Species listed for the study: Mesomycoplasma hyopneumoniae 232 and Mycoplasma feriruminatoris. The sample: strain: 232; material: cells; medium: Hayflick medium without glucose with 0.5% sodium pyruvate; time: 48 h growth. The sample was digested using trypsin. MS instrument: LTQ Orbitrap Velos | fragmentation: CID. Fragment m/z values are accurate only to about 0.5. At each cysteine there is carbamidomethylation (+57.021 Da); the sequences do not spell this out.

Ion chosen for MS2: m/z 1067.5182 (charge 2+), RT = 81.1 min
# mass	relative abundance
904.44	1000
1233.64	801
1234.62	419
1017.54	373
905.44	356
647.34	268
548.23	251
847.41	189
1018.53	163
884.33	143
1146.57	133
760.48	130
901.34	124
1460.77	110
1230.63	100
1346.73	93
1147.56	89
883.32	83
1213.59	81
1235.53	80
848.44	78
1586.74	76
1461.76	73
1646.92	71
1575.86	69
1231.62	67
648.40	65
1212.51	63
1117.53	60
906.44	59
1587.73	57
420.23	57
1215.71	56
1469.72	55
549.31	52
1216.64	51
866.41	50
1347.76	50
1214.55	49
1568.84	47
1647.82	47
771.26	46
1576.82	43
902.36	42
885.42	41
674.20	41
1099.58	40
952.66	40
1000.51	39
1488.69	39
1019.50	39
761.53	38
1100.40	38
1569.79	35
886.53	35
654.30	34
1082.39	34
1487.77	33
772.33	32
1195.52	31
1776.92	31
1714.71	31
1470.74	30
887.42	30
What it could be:
#1 TEGAEADNISEIGSIVGATGSR (99%)
Monoisotopic mass: 2133.0186 Da
Precursor error: +1.5 ppm
Matched intensity: 91%
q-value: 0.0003
Protein: Transcription termination/antitermination protein NusA (nusA, Q5ZZV4)
Location: 268-289
Taxon: Mesomycoplasma hyopneumoniae
Order not shown by the fragments: T1-E2, G3-E5, G17-A18, T19-R22
Fragment annotation: 420.23 y4, 548.23 y6, 549.31 y6 iso1, 647.34 y7, 648.40 y7 iso1, 674.20 b7, 760.48 y8, 761.53 y8 iso1, 771.26 b8-17, 847.41 y9, 848.44 y9 iso1, 883.32 b9-18, 884.33 b9-17, 885.42 b9-17 iso1, 901.34 b9, 902.36 b9 iso1, 904.44 y10, 905.44 y10 iso1, 952.66 y20^2, 1000.51 y11-17, 1017.54 y11, 1018.53 y11 iso1, 1099.58 b11-18, 1117.53 b11, 1146.57 y12, 1147.56 y12 iso1, 1212.51 b12-18, 1213.59 b12-17, 1214.55 b12-17 iso1, 1215.71 y13-18, 1230.63 b12, 1231.62 b12 iso1, 1233.64 y13, 1234.62 y13 iso1, 1346.73 y14, 1347.76 y14 iso1, 1460.77 y15, 1461.76 y15 iso1, 1469.72 b15-18, 1487.77 b15, 1568.84 b16-18, 1575.86 y16, 1576.82 y16 iso1, 1586.74 b16, 1587.73 b16 iso1, 1646.92 y17, 1647.82 y17 iso1, 1714.71 b18